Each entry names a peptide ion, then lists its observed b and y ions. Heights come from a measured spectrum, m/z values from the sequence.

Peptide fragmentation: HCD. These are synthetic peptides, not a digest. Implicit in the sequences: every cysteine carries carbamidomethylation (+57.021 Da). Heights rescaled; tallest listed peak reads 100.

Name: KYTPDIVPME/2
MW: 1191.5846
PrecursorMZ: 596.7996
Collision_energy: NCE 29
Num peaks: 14
148.0604 33 y_1
279.1009 15 y_2
292.1656 2 b_2
359.6921 1 b_6^2+
376.1537 100 y_3
393.2133 7 b_3
409.2263 3 b_7^2+
457.7527 2 b_8^2+
475.2221 6 y_4
605.2930 3 b_5
718.3770 15 b_6
817.4454 68 b_7
914.4982 1 b_8
1045.5387 8 b_9

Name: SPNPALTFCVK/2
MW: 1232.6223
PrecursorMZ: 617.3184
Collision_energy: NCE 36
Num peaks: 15
147.1128 12 y_1
185.0921 53 b_2
246.1812 14 y_2
299.1350 9 b_3
406.2119 44 y_3
467.2249 5 b_5
468.2546 17 y_8^2+
553.2803 46 y_4
580.3090 3 b_6
654.3279 60 y_5
681.3566 1 b_7
767.4120 47 y_6
838.4492 34 y_7
935.5019 100 y_8
1049.5448 17 y_9

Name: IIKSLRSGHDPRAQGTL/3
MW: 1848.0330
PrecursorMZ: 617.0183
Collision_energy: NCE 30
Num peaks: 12
132.1019 8 y_1
227.1754 13 b_2
233.1496 2 y_2
496.8036 3 b_9^2+
554.3171 21 b_10^2+
704.3762 3 y_13^2+
742.4206 80 y_7
747.8922 41 y_14^2+
811.9397 100 y_15^2+
859.4764 4 b_16^2+
868.4818 20 y_16^2+
1107.6270 4 b_10

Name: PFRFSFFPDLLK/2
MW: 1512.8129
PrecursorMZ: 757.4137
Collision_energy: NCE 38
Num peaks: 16
147.1128 49 y_1
245.1284 3 b_2
260.1969 23 y_2
373.2809 13 y_3
391.7029 3 b_6^2+
401.2296 6 b_3
465.2371 6 b_7^2+
548.2980 3 b_4
571.2769 11 b_9^2+
585.3607 8 y_5
635.3300 5 b_5
782.3984 22 b_6
929.4669 32 b_7
1141.5465 100 b_9
1254.6306 14 b_10
1367.7147 6 b_11

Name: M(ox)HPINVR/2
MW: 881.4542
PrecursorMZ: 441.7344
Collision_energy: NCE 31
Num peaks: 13
175.1190 6 y_1
274.1874 1 y_2
285.1016 18 b_2
299.6872 3 y_5^2+
368.2166 5 y_6^2+
382.1544 1 b_3
388.2303 2 y_3
495.2384 1 b_4
501.3144 3 y_4
598.3671 100 y_5
609.2814 1 b_5
708.3497 1 b_6
735.4260 3 y_6

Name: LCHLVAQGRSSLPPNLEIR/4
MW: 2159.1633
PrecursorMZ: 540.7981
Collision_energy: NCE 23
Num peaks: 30
175.1190 1 y_1
265.6685 3 y_4^2+
274.1220 1 b_2
288.2030 6 y_2
312.1703 1 b_5^2+
371.2163 3 y_6^2+
403.8767 1 b_11^3+
411.1809 1 b_3
417.2456 12 y_3
419.7427 35 y_7^2+
441.5714 5 b_12^3+
473.9224 7 b_13^3+
506.2733 2 b_14^3+
524.2650 3 b_4
530.3297 15 y_4
544.2876 1 b_15^3+
581.9823 3 b_16^3+
605.3115 18 b_11^2+
623.3334 2 b_5
629.6901 1 y_17^3+
644.3726 14 y_5
661.8535 100 b_12^2+
710.3799 6 b_13^2+
733.9073 1 y_13^2+
741.4254 27 y_6
769.4259 3 y_14^2+
815.9277 10 b_15^2+
822.4291 1 b_7
838.4781 1 y_7
1322.6997 1 b_12

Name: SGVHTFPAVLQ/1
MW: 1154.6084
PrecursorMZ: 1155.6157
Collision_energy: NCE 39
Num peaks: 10
145.0608 1 b_2
147.0764 21 y_1
244.1292 5 b_3
260.1605 17 y_2
381.1881 100 b_4
482.2358 92 b_5
527.3188 10 y_5
629.3042 23 b_6
726.3569 5 b_7
797.3940 7 b_8

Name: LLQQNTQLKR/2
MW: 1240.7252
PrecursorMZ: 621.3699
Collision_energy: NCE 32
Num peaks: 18
175.1190 34 y_1
227.1754 31 b_2
303.2139 16 y_2
355.2340 14 b_3
416.2980 14 y_3
444.2565 5 y_7^2+
483.2926 2 b_4
508.2858 48 y_8^2+
544.3566 15 y_4
564.8278 46 y_9^2+
597.3355 2 b_5
645.4042 24 y_5
698.3832 2 b_6
759.4471 61 y_6
826.4418 2 b_7
887.5057 100 y_7
1015.5643 92 y_8
1128.6484 6 y_9

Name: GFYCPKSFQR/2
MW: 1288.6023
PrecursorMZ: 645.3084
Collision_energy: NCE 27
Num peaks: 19
175.1190 8 y_1
205.0972 8 b_2
303.1775 2 y_2
333.1901 1 y_5^2+
368.1605 20 b_3
381.7165 6 y_6^2+
450.2459 4 y_3
461.7318 35 y_7^2+
528.1911 5 b_4
537.2780 13 y_4
543.2635 44 y_8^2+
616.7977 7 y_9^2+
665.3729 5 y_5
762.4257 100 y_6
840.3709 2 b_7
922.4564 28 y_7
987.4393 1 b_8
1085.5197 12 y_8
1115.4979 3 b_9

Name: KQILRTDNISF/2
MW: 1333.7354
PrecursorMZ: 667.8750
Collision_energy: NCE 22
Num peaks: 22
166.0863 5 y_1
253.1183 19 y_2
257.1608 3 b_2
366.2024 2 y_3
370.2449 4 b_3
428.2560 2 b_7^2+
480.2453 5 y_4
483.3289 3 b_4
485.2774 12 b_8^2+
541.8195 95 b_9^2+
585.3355 100 b_10^2+
603.8275 5 y_10^2+
639.4301 3 b_5
740.4777 1 b_6
852.4210 6 y_7
855.5047 13 b_7
965.5051 9 y_8
969.5476 6 b_8
1078.5891 22 y_9
1082.6317 16 b_9
1169.6637 2 b_10
1206.6477 27 y_10

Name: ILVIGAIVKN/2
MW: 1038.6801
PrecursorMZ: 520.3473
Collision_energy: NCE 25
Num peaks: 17
133.0608 9 y_1
227.1754 76 b_2
261.1557 12 y_2
326.2438 37 b_3
357.7291 2 y_7^2+
360.2242 8 y_3
407.2633 7 y_8^2+
439.3279 6 b_4
473.3082 3 y_4
544.3453 6 y_5
567.3865 6 b_6
601.3668 51 y_6
680.4705 7 b_7
714.4509 55 y_7
779.5389 7 b_8
813.5193 100 y_8
926.6033 13 y_9

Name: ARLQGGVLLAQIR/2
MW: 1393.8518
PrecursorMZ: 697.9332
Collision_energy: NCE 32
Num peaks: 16
175.1190 100 y_1
341.2296 16 b_3
454.7874 15 b_9^2+
487.2987 19 y_4
490.3060 18 b_10^2+
600.3828 20 y_5
713.4669 22 y_6
795.4835 24 b_8
869.5567 16 y_8
908.5676 24 b_9
926.5782 70 y_9
979.6047 47 b_10
1054.6367 47 y_10
1107.6633 23 b_11
1167.7208 47 y_11
1220.7473 24 b_12

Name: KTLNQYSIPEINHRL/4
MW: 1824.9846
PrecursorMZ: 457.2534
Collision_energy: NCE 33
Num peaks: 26
132.1019 17 y_1
230.1499 3 b_2
261.1487 2 y_6^3+
270.1561 1 y_4^2+
288.2030 3 y_2
293.1714 1 b_5^2+
293.4996 5 y_7^3+
326.6981 2 y_5^2+
343.2340 5 b_3
374.7030 2 b_6^2+
391.2194 3 y_6^2+
418.2191 1 b_7^2+
425.2619 5 y_3
439.7458 100 y_7^2+
496.2878 4 y_8^2+
523.2875 2 b_9^2+
539.3049 13 y_4
539.8038 2 y_9^2+
585.3355 11 b_5
621.3355 1 y_10^2+
652.3889 16 y_5
701.3723 2 b_12^2+
748.3988 1 b_6
781.4315 9 y_6
835.4308 1 b_7
878.4843 20 y_7

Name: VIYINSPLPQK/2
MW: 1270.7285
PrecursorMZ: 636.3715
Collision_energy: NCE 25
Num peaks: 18
147.1128 6 y_1
213.1598 39 b_2
372.2242 41 y_3
376.2231 25 b_3
489.3072 7 b_4
530.2953 22 y_9^2+
582.3610 45 y_5
586.8373 4 y_10^2+
603.3501 2 b_5
669.3930 11 y_6
690.3821 13 b_6
783.4359 43 y_7
787.4349 27 b_7
896.5200 28 y_8
900.5189 5 b_8
1059.5834 100 y_9
1125.6302 1 b_10
1172.6674 3 y_10